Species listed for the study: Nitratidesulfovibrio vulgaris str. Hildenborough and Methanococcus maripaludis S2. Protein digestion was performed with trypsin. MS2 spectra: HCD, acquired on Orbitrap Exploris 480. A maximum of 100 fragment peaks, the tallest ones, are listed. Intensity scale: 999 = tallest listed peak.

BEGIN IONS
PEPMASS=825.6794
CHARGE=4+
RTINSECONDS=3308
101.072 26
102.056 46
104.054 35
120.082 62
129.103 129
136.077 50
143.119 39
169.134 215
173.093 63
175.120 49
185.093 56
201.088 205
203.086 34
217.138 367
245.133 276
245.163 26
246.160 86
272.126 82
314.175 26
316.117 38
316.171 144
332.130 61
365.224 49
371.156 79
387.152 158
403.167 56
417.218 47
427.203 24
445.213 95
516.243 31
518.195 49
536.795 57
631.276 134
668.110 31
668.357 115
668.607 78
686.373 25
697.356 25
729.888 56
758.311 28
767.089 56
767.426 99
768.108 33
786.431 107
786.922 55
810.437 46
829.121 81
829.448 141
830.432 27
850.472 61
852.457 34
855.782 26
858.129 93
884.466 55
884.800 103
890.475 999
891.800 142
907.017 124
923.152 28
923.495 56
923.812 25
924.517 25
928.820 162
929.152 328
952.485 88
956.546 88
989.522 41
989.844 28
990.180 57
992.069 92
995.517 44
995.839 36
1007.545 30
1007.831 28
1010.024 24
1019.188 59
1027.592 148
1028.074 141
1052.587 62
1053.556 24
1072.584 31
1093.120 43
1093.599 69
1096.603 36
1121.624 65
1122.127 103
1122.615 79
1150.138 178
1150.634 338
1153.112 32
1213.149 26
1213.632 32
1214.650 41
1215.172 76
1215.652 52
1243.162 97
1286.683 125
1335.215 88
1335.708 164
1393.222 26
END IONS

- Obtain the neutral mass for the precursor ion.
  Neutral mass = 4 × (m/z − 1.00728) = 3298.688 Da.

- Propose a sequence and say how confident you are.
  LMAEADPSGEGGMAAVLKLSLADVEDVVREAR
Conf.: secure

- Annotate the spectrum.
  Imm-E: 102.056
Imm-M: 104.054
AE-CO internal: 173.093
y1: 175.120
PS internal: 185.093
AE internal: 201.088
MA internal: 203.086
a2: 217.138
b2: 245.133
y2: 246.160
AEA internal: 272.126
DVV internal: 314.175
EAD internal: 316.117
b3: 316.171
MAE internal: 332.130
y6++: 365.224
ADPS internal: 371.156
AEAD internal: 387.152
MAEA internal: 403.167
a4: 417.218
b4-H2O: 427.203
b4: 445.213
b5: 516.243
y9++: 536.795
b6: 631.276
y12++: 686.373
y13++: 729.888
y22+++: 767.089
y22+++ isotope: 767.426
y14++: 786.431
y24+++: 829.121
y24+++ isotope: 829.448
y15++: 850.472
y25+++: 858.129
y26+++: 890.475
y16++: 907.017
y27+++: 928.820
y27+++ isotope: 929.152
y28+++: 952.485
y17++: 956.546
y18++: 992.069
y29+++: 995.517
y30+++: 1019.188
y19++: 1027.592
y9: 1072.584
y20++: 1093.120
y21++: 1121.624
y21++ isotope: 1122.127
y22++: 1150.138
y22++ isotope: 1150.634
y23++: 1214.650
y24++: 1243.162
y25++: 1286.683
y26++: 1335.215
y26++ isotope: 1335.708

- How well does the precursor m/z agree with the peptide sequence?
  We calculate m/z 825.6707, so the error is +10.5 ppm.